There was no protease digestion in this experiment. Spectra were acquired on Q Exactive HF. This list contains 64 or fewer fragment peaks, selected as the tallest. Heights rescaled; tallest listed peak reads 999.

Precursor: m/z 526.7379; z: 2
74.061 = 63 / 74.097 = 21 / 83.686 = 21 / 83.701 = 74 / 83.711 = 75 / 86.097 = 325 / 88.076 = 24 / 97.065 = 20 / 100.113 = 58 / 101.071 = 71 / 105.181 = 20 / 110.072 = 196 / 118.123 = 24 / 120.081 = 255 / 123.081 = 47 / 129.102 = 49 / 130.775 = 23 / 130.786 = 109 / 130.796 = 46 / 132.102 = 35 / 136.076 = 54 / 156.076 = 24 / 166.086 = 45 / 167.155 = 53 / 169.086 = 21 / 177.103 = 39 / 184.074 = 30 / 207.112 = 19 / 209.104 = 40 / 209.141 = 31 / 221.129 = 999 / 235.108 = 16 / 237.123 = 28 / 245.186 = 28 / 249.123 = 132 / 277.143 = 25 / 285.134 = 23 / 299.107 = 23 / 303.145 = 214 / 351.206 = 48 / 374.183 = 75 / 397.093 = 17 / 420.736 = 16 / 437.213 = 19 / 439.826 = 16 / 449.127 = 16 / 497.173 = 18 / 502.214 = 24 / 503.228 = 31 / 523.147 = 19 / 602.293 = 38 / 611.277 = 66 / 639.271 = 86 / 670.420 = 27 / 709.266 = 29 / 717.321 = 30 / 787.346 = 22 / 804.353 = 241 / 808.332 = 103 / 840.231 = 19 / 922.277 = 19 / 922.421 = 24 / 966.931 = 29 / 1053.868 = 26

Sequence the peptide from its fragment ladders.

Precursor (2+) at m/z 526.7379: neutral mass 1051.461 Da.

y fragments, read from the C-terminus, starting with one water and one proton (19.018):
y1 166.086: +147.068 = F
y2 303.145: +137.059 = H
y3 374.183: +71.038 = A
y4 503.228: +129.045 = E
y5 602.293: +99.065 = V
y6 717.321: +115.028 = D
y7 804.353: +87.032 = S
What remains between the final y ion and the whole peptide (MH+)? 248.12 = possibly F + T (order not shown)

Sequence with mass gaps: <248.12>SDVEAHF.

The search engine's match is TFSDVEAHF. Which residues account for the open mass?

Gap 248.12 -> TF (248.116)
Whole peptide: calculated 1051.461 Da, measured 1051.461.

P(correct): 0.99
Identified fragments: 166.086 y1; 303.145 y2; 374.183 y3; 503.228 y4; 602.293 y5; 717.321 y6; 804.353 y7; 249.123 b2; 285.134 y2-H2O; 74.061 a1; 221.129 a2; 207.112 FS-CO internal; 209.104 AH internal; 235.108 FS internal; 437.213 VEAH internal; 110.072 imm H; 120.081 imm F